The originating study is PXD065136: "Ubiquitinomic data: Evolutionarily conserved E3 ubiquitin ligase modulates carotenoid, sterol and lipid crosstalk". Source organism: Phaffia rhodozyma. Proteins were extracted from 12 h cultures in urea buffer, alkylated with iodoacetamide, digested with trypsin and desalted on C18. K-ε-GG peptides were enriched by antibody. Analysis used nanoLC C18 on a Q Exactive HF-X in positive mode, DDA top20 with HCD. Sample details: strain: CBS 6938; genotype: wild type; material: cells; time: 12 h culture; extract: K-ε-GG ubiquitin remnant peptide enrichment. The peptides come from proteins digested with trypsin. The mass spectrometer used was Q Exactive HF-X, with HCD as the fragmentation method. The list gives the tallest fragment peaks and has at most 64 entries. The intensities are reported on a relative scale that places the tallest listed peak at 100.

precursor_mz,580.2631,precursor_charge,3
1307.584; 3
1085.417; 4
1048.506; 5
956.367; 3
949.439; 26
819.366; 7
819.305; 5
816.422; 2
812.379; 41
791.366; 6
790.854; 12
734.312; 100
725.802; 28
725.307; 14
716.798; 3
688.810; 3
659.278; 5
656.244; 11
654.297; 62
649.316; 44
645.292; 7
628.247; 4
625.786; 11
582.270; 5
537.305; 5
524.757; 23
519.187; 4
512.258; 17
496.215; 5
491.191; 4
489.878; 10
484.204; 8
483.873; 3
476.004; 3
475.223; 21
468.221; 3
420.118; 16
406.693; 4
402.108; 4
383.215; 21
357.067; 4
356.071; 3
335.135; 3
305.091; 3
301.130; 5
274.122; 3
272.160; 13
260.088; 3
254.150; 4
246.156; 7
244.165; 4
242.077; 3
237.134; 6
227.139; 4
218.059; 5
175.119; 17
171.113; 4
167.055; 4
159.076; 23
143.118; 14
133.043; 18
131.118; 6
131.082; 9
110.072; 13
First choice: TGIC(+57.02)GSDVHYHEHAR, secure, 99%
Molecular formula: C72H107N25O24S
Theoretical neutral mass: 1737.7642 Da
Precursor mass error: +1.9 ppm
Intensity explained: 85%
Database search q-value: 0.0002
Source protein: Xylitol dehydrogenase (A0A0F7SVF3)
Protein positions: 73-87
Protein's organism: Phaffia rhodozyma
Stretches of unproven order: none
Interpreted peaks:
  734.31 y12²⁺
  654.30 y11²⁺
  649.32 y5
  812.38 y6
  725.80 y12-NH3²⁺
  949.44 y7
  524.76 y8²⁺
  159.08 b2
  383.22 y3
  475.22 y7²⁺
  133.04 C(cam) immonium
  512.26 y4
  175.12 y1
  420.12 int. C(+57.02)GSD
  143.12 int. GI-CO
  725.31 y12-H2O²⁺
  110.07 H immonium
  272.16 b3
  790.85 y13²⁺
  625.79 y10²⁺
  489.88 y12³⁺
  131.08 a2
  645.29 y11-H2O²⁺
  246.16 y2
  819.37 y14²⁺
  237.13 int. VH
  582.27 y9²⁺
  301.13 int. HY
  1048.51 y8
  218.06 int. C(+57.02)G
  406.69 y6²⁺
  171.11 int. GI
  244.17 a3
  254.15 b3-H2O
  274.12 int. IC(+57.02)
  305.09 int. C(+57.02)GS
  1307.58 y11
  260.09 int. GSD
  242.08 int. GSD-H2O